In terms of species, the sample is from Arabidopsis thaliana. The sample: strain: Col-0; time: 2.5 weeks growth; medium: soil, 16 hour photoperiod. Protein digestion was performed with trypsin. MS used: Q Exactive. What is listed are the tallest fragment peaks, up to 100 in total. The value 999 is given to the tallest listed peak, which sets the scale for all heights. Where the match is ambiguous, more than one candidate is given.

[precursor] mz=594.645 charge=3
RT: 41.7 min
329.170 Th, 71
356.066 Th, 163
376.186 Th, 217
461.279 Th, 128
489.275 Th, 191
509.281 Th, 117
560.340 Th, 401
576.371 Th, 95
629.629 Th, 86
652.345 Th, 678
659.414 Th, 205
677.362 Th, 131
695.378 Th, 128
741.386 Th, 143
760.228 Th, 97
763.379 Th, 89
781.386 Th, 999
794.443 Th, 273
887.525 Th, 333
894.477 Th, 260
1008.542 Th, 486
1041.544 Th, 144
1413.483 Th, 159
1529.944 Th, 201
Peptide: IEAVAGEAFIEYINSR - 90%
Modified residues: none | Bond coverage: 5 of 15 | Neutral mass: 1780.913 Da | Order taken from the database: I1-A8, I13-R16
Peak identities: 489.28 y_4, 652.35 y_5, 741.39 b_8, 763.38 y_6-H2O, 781.39 y_6, 894.48 y_7, 1041.54 y_8
Another precursor seems to contribute: VPTPNVSVVDLVVQVSK (3+, m/z 594.02): 461.28 y_4, 659.41 y_6, 695.38 b_7, 794.44 b_8, 887.53 y_8, 1008.54 b_10